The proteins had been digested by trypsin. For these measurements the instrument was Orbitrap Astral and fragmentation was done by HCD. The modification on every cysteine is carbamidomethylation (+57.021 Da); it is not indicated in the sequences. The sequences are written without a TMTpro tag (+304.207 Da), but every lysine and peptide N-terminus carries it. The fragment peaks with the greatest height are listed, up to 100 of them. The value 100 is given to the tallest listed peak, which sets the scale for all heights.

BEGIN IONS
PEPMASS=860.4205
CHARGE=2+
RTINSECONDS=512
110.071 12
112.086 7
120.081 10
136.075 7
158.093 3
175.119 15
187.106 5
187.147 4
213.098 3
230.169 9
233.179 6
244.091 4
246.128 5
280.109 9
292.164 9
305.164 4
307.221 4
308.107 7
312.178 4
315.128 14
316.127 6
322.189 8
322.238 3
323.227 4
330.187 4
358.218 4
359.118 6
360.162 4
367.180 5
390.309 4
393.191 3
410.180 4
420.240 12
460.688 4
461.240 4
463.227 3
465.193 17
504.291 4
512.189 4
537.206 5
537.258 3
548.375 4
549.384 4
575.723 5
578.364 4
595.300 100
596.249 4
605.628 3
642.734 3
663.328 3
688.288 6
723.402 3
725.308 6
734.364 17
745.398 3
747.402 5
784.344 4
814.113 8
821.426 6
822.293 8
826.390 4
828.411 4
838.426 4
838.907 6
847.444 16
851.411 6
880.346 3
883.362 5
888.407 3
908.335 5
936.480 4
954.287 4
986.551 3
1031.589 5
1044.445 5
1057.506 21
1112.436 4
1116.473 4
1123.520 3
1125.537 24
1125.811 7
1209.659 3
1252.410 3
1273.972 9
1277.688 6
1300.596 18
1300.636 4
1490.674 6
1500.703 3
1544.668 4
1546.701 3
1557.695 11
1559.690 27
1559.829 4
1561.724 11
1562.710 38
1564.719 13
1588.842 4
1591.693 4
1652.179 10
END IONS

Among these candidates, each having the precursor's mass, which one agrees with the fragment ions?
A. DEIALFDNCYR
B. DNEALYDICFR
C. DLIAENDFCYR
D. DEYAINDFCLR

Best fit: B

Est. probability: 99%
Annotation: 175.119 is y1, 322.189 is y2, 595.300 is y4, 1057.506 is y8, 1300.596 is y10, 420.240 is b1, 663.328 is b3, 734.364 is b4, 847.444 is b5, 1125.537 is b7, 158.093 is y1-NH3, 305.164 is y2-NH3, 465.193 is y3-NH3, 851.411 is parent-H2O++, 315.128 is int. NEA, 112.086 is imm R-NH3, 120.081 is imm F, 136.075 is imm Y